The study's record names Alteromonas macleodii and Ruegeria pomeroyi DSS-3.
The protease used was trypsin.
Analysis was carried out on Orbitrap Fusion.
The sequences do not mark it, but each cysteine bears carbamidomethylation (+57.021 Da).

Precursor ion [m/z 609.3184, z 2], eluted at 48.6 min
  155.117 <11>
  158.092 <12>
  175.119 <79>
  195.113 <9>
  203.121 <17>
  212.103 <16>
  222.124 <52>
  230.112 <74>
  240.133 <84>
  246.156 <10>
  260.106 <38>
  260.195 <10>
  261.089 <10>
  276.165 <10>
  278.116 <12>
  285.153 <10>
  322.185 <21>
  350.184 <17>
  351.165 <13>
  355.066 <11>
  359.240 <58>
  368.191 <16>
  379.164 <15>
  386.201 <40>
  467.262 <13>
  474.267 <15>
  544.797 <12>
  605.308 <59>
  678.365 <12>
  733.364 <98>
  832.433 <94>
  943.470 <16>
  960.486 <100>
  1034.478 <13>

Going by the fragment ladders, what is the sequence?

Taking the precursor at m/z 609.3184 with its charge of 2+, we get a neutral mass of 1216.622 Da.

y series read C-terminus first; origin at water plus a proton (19.018):
y1 175.119: +156.101 = R
y2 246.156: +71.037 = A
y3 359.240: +113.084 = L/I
y4 474.267: +115.027 = D
y5 605.308: +131.041 = M
y6 733.364: +128.056 = Q
y7 832.433: +99.069 = V
y8 960.486: +128.053 = Q
End of the y ladder to MH+: 257.14 = a gap, perhaps E + K, or R + T

Result: (257.14 Da)QVQMDLAR, incomplete where a mass is shown. L is written for L/I.

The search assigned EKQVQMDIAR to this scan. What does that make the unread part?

EK weighs 257.138, for the gap of 257.14.
Its calculated mass is 1216.623 Da, and the precursor gives 1216.622.

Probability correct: 99%
Annotation:
960.49	y8+
733.36	y6+
832.43	y7+
240.13	b2-H2O+
175.12	y1+
605.31	y5+
359.24	y3+
386.20	b3+
260.11	internal QM
368.19	b3-H2O+
943.47	y8-NH3+
474.27	y4+
467.26	b4-H2O+
544.80	y9++
158.09	y1-NH3+
246.16	y2+